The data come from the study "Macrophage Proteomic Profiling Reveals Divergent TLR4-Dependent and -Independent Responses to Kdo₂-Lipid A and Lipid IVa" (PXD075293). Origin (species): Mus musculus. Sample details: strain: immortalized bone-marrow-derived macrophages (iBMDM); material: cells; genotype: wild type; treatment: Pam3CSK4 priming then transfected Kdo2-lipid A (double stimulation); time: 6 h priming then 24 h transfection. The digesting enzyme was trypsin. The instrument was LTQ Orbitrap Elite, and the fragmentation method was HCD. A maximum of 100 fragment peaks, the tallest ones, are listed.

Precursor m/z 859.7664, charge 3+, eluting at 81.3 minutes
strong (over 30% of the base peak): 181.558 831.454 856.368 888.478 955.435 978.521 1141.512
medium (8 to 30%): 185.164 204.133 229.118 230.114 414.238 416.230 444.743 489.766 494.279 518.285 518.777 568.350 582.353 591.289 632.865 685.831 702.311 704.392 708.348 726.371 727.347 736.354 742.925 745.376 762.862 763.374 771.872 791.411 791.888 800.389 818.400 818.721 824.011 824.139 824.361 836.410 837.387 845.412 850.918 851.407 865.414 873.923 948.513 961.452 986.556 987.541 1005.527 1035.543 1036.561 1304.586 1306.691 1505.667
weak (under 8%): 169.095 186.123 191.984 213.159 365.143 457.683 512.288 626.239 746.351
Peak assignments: y8 at 831.454, y8^2+ at 416.230, y9 +F at 978.521, y9^2+ at 489.766, b4 at 512.288, b9 at 1005.527, b12^2+ +YSD at 685.831, b13^2+ +T at 736.354, b14^2+ +Q at 800.389, b15^2+ +F at 873.923, b4-H2O at 494.279, b13-H2O^2+ at 727.347, b15-NH3^2+ at 865.414
Leading candidate: K[Carbamidomethyl]TPQGPPEIYSDTQFPSLQSTAK
Confidence: long shot, 15%
Lower-ranked matches: KTPQGPPEIYSDTQFPSLQSTAK[Carbamidomethyl], long shot, 10%; KTPQGPPEIYSD[Carbamidomethyl]TQFPSLQSTAK, long shot, 5%
These differ only in where the modification sits.
Neutral mass: 2576.277 Da